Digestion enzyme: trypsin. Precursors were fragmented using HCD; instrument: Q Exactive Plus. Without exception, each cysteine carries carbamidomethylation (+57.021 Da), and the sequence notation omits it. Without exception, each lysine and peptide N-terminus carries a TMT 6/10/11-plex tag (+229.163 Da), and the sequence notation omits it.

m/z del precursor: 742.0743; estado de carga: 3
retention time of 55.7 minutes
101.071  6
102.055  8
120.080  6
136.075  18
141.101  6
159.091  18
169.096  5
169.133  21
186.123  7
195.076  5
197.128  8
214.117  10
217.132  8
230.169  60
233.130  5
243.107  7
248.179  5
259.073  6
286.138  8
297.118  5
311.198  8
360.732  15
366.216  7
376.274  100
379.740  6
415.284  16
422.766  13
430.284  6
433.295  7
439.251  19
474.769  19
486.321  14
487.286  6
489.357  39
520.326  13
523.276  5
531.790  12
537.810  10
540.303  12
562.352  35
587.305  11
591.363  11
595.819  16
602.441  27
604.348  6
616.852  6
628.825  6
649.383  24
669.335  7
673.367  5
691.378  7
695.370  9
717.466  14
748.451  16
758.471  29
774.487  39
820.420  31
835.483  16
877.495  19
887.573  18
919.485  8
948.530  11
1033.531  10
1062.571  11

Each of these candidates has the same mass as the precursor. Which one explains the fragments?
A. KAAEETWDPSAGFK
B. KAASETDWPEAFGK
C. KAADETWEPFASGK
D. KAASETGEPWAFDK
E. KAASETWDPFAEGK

Candidate C. Matched b and y ion counts: 3 for A, 4 for B, 9 for C, 2 for D and 5 for E.

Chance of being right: 99%
Peak assignments: y(1) at 376.27, y(2) at 433.30, y(3) at 520.33, y(4) at 591.36, y(6) at 835.48, b(4)++ at 422.77, b(5)++ at 487.29, b(6)++ at 537.81, b(8)++ at 695.37, y(2)-H2O at 415.28, immonium E at 102.06, immonium F at 120.08, immonium W at 159.09, whole tag at 230.17